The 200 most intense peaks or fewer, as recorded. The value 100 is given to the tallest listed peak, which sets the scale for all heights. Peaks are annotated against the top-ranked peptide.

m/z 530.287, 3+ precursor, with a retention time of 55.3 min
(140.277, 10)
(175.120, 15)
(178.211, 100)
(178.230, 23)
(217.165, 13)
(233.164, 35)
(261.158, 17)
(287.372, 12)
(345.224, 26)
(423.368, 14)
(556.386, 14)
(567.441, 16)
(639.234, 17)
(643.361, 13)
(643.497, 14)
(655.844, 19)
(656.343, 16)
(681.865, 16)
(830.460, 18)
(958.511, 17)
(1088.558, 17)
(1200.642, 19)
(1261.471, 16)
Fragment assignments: 175.120 is y1; 345.224 is y3; 830.460 is y6; 958.511 is y7; 1200.642 is y9; 261.158 is b2; 655.844 is y10-H2O 2+; 233.164 is a2; 656.343 is y10-H2O 2+ isotope
Candidate peptides:
#1 IFQLEQENK[GG]GLR 0.99
PTMs: a diglycine remnant of ubiquitin on K9; Calculated mass: 1587.8369 Da; Matched intensity: 38%; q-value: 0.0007; Protein match: FGFR1 oncogene partner 2 (FGFR1OP2, Q9NVK5); Measured neutral mass: 1587.839 Da

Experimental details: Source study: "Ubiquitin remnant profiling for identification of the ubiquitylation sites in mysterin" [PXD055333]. Taxonomy: Homo sapiens. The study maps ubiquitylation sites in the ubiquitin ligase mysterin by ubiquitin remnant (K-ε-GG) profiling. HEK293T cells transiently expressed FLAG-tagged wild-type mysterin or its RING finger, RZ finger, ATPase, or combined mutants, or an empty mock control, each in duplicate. The sample: strain: HEK293T; material: cells; genotype: mysterin RING finger and RZ finger mutant (H4014N/H4509A) overexpression; extract: K-ε-GG ubiquitin remnant peptide enrichment. enzyme=trypsin. Instrument: Orbitrap Fusion Lumos, HCD.